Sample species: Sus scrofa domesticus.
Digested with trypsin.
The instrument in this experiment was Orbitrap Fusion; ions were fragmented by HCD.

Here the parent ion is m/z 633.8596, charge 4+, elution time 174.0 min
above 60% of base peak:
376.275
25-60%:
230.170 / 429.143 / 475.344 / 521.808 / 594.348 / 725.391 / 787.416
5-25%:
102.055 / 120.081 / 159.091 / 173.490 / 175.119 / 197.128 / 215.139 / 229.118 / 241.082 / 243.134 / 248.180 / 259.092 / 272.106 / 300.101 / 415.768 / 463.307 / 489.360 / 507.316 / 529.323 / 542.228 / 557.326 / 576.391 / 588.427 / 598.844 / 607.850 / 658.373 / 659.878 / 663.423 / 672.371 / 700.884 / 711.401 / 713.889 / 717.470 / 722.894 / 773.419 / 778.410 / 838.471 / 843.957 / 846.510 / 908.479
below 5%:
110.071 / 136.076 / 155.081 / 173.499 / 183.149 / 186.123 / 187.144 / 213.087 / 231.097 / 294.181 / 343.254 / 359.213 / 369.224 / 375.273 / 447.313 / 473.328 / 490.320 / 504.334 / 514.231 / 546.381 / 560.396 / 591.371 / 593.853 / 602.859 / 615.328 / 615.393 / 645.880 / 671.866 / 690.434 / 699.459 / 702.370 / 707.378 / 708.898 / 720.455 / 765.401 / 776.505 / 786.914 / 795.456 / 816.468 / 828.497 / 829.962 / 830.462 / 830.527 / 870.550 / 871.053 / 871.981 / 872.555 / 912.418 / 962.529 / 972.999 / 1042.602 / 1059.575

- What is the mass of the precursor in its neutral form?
  Take the m/z, subtract 1.00728, multiply what remains by 4, and you get 2531.409 Da.

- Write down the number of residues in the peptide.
  Residue count: 16.

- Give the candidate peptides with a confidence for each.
  * (tmt)-GK(tmt)WPDATETELEELVK(tmt) (99%)

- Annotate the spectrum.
  102.055 -> imm E | 159.091 -> imm W | 213.087 -> internal-PD | 215.139 -> internal-EL-CO | 230.170 -> whole tag | 231.097 -> internal-TE | 241.082 -> internal-EE-H2O | 243.134 -> internal-EL | 259.092 -> internal-EE | 376.275 -> y1 | 415.768 -> b3 2+ | 475.344 -> y2 | 521.808 -> b5 2+ | 557.326 -> b6 2+ | 588.427 -> y3 | 598.844 -> b7-H2O 2+ | 607.850 -> b7 2+ | 672.371 -> b8 2+ | 699.459 -> y4-H2O | 713.889 -> b9-H2O 2+ | 717.470 -> y4 | 722.894 -> b9 2+ | 778.410 -> b10-H2O 2+ | 787.416 -> b10 2+ | 828.497 -> y5-H2O | 830.527 -> b3 | 843.957 -> b11 2+ | 846.510 -> y5 | 908.479 -> b12 2+ | 972.999 -> b13 2+ | 1042.602 -> b5

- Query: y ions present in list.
  y1, y2, y3, y4 and y5.